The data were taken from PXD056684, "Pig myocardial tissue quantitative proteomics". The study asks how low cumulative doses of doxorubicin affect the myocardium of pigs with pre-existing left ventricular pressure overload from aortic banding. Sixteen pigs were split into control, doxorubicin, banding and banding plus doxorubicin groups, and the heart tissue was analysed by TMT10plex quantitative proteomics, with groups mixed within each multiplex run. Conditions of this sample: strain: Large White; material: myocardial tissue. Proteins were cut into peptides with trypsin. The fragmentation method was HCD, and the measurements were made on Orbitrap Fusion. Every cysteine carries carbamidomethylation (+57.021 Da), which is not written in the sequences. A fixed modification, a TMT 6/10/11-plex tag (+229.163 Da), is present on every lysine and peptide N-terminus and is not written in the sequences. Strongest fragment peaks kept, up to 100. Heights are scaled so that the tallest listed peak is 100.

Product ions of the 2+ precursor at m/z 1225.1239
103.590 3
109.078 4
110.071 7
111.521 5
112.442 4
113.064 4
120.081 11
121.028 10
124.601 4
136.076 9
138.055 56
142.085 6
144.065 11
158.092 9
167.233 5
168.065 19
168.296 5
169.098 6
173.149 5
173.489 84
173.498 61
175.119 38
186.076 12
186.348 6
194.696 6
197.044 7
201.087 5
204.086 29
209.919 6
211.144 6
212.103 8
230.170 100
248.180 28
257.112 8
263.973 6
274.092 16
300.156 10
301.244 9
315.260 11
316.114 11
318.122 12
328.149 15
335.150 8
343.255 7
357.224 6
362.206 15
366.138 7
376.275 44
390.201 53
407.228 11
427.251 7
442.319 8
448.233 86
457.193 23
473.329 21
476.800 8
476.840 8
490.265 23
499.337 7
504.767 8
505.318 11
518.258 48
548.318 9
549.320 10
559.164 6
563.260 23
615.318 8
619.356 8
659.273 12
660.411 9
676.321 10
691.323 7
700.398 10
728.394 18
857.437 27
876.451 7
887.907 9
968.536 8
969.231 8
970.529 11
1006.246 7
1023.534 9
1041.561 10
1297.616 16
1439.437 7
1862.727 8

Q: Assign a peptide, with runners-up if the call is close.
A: CQPLELAGLSFAELQDLCR (confidence 99%)

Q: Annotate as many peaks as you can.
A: immonium F = 120.081 | y1-17 = 158.092 | y1 = 175.119 | intact tag = 230.170 | y2-17 = 318.122 | y2 = 335.150 | a1 = 362.206 | b1 = 390.201 | y3 = 448.233 | a2 = 490.265 | b2 = 518.258 | y4 = 563.260 | b3 = 615.318 | y5 = 691.323 | a4 = 700.398 | b4 = 728.394 | b5 = 857.437 | b6 = 970.529 | b7 = 1041.561